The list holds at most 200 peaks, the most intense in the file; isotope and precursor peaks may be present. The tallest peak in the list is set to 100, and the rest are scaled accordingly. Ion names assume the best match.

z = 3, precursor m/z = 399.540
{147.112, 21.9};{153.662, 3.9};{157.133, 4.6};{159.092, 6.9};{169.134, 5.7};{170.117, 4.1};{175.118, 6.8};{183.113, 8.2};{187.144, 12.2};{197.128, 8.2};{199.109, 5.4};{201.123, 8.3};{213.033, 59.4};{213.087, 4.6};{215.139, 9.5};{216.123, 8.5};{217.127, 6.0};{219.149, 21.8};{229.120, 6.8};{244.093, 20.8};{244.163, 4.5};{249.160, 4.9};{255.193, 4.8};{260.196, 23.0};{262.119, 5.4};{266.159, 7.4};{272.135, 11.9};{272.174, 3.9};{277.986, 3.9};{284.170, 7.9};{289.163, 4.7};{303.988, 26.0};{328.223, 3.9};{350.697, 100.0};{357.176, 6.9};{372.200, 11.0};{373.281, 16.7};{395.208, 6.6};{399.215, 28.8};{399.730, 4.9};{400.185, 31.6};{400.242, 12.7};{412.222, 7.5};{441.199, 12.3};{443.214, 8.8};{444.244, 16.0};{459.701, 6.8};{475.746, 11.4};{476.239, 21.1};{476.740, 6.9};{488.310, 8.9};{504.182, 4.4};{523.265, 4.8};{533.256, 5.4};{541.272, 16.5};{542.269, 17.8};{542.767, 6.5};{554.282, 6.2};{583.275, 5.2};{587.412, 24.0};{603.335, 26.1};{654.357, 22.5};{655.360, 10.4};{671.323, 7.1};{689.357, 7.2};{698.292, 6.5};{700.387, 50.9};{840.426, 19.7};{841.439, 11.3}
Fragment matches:
m/z 147.112: y1
m/z 159.092: Imm-W
m/z 201.123: a2
m/z 229.120: b2
m/z 266.159: y2-H2O
m/z 284.170: y2
m/z 357.176: b3
m/z 395.208: y3-NH3
m/z 412.222: y3
m/z 475.746: y7-H2O++
m/z 476.239: y7-NH3++
m/z 476.740: y7-NH3++ 13C
m/z 523.265: y4-H2O
m/z 533.256: y8-H2O++
m/z 541.272: y4
m/z 542.269: y8++
m/z 542.767: y8++ 13C
m/z 654.357: y5
m/z 655.360: y5 13C
m/z 840.426: y6
Suggested sequence: LDQWLEQHK
Reliability: secure
Modified residues: none; Molecular formula: C54H81N15O16; Calculated monoisotopic mass: 1195.5986 Da; Intensity explained: 24%; Cleavages seen: 8 of 8; Protein match: NmrA-like family domain-containing protein 1 (NMRAL1, Q0VCN1); Location: 285-293; Measured neutral mass: 1195.598 Da

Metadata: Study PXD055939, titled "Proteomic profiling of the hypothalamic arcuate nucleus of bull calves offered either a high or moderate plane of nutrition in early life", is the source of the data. The sample was obtained from Bos taurus. The proteins underwent trypsin digestion. Spectra were recorded on Q Exactive HF using HCD fragmentation.